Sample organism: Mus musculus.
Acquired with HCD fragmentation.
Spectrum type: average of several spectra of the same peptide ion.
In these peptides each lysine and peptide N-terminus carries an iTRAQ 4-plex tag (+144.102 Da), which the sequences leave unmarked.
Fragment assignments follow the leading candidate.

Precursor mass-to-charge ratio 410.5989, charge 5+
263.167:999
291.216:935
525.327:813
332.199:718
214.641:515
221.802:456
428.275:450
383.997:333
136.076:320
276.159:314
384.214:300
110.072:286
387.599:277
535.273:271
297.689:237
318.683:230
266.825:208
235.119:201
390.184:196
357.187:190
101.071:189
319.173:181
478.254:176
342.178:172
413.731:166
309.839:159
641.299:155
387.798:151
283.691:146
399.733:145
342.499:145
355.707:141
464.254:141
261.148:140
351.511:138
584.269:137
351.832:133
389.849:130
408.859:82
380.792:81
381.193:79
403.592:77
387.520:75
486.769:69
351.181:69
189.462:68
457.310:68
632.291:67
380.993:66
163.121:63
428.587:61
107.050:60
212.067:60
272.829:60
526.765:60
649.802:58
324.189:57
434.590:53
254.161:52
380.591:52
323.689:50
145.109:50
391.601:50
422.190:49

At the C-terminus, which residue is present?
K = lysine.

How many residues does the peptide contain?
It contains 14 residues.

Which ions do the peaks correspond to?
291.22 is y1 +K; 428.28 is y2 +H; 214.64 is y2^2; 525.33 is y3 +P; 263.17 is y3^2; 355.71 is y5^2 +GQ; 384.21 is y6^2 +G; 457.31 is b2 +RR; 297.69 is b3^2 +H; 381.19 is b4^2 +S(+79.97); 351.83 is b6^3 +YE; 584.27 is b7^2 +N; 389.85 is b7^3; 318.68 is y4-NH3^2; 332.20 is b4-H3PO4^2; 413.73 is b5-H3PO4^2; 478.25 is b6-H3PO4^2; 535.27 is b7-H3PO4^2; 649.80 is b10-H3PO4^2; 235.12 is internal PH; 101.07 is imm. Q; 110.07 is imm. H; 136.08 is imm. Y; 145.11 is cleaved tag

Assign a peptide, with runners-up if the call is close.
RRHS(+79.97)YENDGGQPHK
Posterior probability: 99%

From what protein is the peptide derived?
Nuclear cap-binding protein subunit 1 (Ncbp1, Q3UYV9), residues 4 to 17.

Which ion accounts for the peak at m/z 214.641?
Peak at m/z 214.641, assigned y2^2: the last 2 residues (HK), charge 2+.